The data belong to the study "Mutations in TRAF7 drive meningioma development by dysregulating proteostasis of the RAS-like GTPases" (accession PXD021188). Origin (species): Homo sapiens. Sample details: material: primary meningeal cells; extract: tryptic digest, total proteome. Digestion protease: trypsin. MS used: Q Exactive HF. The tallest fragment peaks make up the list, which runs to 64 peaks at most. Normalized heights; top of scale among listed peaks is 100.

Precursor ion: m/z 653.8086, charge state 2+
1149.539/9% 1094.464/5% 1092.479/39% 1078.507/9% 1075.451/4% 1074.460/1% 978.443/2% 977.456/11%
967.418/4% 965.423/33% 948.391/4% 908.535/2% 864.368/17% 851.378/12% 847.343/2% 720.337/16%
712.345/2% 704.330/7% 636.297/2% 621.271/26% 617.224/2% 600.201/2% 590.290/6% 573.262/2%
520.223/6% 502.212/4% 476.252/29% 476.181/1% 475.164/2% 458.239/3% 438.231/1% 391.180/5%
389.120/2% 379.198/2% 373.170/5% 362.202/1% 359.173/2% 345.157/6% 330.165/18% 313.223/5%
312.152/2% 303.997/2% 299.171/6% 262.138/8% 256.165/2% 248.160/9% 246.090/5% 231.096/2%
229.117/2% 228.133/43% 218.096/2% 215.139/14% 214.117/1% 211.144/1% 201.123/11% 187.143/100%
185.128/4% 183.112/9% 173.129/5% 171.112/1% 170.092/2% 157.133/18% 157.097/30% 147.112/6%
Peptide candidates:
#1 TIDLC(cam)NNPMTK [almost certain, 99%]
Chemical formula: C53H91N15O19S2 | Error: -2.3 ppm | Share of listed intensity explained: 47% | Cleavages seen: 8 of 10
Peak labels: 187.14 = a2+, 1092.48 = y9+, 476.25 = y4+, 330.17 = b3+, 864.37 = y7+, 215.14 = b2+, 201.12 = int. ID-CO, 977.46 = y8+, 248.16 = y2+, 147.11 = y1+, 590.29 = y5+, 1075.45 = y9-NH3+, 458.24 = y4-H2O+, 312.15 = b3-H2O+, 379.20 = y3+, 229.12 = int. ID, 847.34 = y7-NH3+, 389.12 = int. C(cam)NN, 1074.46 = y9-H2O+